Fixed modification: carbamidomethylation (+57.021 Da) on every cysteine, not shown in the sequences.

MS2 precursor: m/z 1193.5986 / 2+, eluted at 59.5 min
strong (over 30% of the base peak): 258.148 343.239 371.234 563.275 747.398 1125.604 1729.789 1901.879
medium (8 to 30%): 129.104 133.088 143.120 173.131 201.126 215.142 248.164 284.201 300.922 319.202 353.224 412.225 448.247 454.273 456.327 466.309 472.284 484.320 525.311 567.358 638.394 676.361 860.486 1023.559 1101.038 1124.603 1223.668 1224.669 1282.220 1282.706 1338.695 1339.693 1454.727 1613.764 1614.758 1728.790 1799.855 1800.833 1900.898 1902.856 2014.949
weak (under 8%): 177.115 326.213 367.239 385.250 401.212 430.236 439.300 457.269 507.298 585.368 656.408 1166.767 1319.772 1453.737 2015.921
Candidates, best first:
1) SLGLITSDCDDVTYVALDEATK: 90%
Formula: C101H164N24O40S
Backbone bonds with an ion: 11 of 21
Source protein: Ethanolamine utilization microcompartment protein EutL (eutL, A0AAW9JWE1)
Taxon: Carnobacterium maltaromaticum
Stretches of unproven order: S1-L2, S7-V15, T21-K22
What each peak is: 371.23: b4, 258.15: b3, 343.24: a4, 747.40: y7, 563.28: y5, 353.22: b4-H2O, 201.13: b2, 676.36: y6, 484.32: b5, 1902.86: y17, 173.13: a2, 448.25: y4, 456.33: a5, 466.31: b5-H2O, 284.20: int(LGL), 319.20: y3, 567.36: b6-H2O, 248.16: y2, 215.14: int(IT), 129.10: y1-H2O, 585.37: b6, 385.25: int(GLIT), 430.24: y4-H2O

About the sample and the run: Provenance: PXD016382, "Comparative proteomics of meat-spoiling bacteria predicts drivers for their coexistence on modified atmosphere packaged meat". Recorded for this sample: material: bacterial cells; medium: meat simulation medium; time: exponential growth phase. The protease used was trypsin. Note that the data were acquired on Q Exactive HF-X with HCD fragmentation.